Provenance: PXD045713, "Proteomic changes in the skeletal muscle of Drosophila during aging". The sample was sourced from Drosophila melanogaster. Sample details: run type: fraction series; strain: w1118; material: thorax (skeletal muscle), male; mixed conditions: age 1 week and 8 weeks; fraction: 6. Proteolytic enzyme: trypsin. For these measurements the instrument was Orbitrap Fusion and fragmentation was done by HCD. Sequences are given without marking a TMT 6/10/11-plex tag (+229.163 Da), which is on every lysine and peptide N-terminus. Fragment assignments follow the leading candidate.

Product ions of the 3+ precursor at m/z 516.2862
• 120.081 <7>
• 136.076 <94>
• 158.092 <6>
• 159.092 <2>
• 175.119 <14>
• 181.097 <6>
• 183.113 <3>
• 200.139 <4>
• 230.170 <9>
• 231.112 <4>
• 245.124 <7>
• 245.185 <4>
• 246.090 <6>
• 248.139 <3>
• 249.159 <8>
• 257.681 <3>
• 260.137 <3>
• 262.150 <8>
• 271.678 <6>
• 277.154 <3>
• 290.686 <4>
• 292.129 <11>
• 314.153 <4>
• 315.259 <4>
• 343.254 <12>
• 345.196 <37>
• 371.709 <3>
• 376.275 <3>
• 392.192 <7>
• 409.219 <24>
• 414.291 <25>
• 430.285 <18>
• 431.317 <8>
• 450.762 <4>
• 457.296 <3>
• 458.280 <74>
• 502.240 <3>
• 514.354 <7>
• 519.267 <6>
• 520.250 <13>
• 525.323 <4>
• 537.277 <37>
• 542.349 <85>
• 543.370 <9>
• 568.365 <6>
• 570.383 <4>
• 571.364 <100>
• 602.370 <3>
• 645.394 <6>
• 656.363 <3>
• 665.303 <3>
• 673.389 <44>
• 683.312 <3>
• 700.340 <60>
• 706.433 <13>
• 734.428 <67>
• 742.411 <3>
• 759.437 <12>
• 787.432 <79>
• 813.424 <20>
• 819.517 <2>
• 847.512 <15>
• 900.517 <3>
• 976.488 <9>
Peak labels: 120.081 is Imm-F | 136.076 is Imm-Y | 158.092 is y1-NH3 | 175.119 is y1 | 230.170 is intact tag | 245.124 is y2-NH3 | 249.159 is int IY-CO | 260.137 is y4-H2O++ | 262.150 is y2 | 277.154 is int IY | 292.129 is int YQ | 345.196 is b1 | 392.192 is y3-NH3 | 409.219 is y3 | 430.285 is a2 | 458.280 is b2 | 519.267 is y4-H2O | 520.250 is y4-NH3 | 537.277 is y4 | 543.370 is a3 | 571.364 is b3 | 683.312 is y5-NH3 | 700.340 is y5 | 706.433 is a4 | 734.428 is b4 | 813.424 is y6 | 819.517 is a5 | 847.512 is b5 | 976.488 is y7
Ranked matches:
#1 DIIYLYQFSR (firm, 99%)
PTMs: only the fixed ones
Calculated mass: 1545.8394 Da
Matched intensity: 65%
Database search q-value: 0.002
Protein's organism: Drosophila melanogaster
Order not fixed by the main ion series: none